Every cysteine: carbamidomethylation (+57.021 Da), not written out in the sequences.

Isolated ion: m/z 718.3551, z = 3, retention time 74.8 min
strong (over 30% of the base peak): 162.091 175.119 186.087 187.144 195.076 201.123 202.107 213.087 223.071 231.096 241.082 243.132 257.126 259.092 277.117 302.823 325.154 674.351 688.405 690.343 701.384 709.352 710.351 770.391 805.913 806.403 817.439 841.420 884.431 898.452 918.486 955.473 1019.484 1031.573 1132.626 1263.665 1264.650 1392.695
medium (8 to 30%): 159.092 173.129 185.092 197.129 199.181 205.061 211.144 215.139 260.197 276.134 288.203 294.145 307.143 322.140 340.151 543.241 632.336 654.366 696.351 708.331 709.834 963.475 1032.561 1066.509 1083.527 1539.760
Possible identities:
- (+42.01)-ESVNAAFEMTLTEGNKLEK 0.85
Modified residues: acetylation on the N-terminus
Calculated monoisotopic mass: 2152.0358 Da
Precursor mass error: +3.6 ppm
Share of listed intensity explained: 37%
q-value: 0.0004
Protein's organism: Mus musculus
Precursor neutral mass: 2152.043 Da
What each peak is: a2+ = 231.096, b2-H2O+ = 241.082, NAA internal = 257.126, b2+ = 259.092, b3-H2O+ = 340.151, b5+ = 543.241, y11++ = 632.336, y6+ = 688.405, y13++ = 770.391, y14++ = 805.913, y7+ = 817.439, y15++ = 841.420, y16++ = 898.452, y8+ = 918.486, y9+ = 1031.573, y10+ = 1132.626, y11+ = 1263.665, y12+ = 1392.695, y13+ = 1539.760

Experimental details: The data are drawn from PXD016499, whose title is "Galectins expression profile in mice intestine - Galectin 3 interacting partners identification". The sample material stems from Mus musculus. Experimental condition: strain: C57BL/6; material: jejunum enterocytes. Cleavage enzyme: trypsin. Acquired with HCD fragmentation.